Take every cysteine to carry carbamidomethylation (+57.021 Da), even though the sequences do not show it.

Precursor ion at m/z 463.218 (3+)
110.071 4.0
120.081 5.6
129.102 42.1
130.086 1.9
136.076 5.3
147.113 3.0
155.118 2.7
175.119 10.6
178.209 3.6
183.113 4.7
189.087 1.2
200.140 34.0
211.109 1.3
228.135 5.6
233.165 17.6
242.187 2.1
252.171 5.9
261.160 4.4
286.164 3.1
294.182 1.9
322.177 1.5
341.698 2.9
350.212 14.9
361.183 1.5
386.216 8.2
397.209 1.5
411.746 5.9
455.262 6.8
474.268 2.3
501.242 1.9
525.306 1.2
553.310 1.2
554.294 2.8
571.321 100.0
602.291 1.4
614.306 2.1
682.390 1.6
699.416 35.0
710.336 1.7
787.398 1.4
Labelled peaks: nothing assigned
Interpretation: unknown
Measured neutral mass: 1386.632 Da

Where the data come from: The sample was taken from Borreliella burgdorferi. Recorded for this sample: run type: fraction series; strain: B31-5A4; extract: total proteome, high pH reversed-phase fractionation; fraction: fraction 3.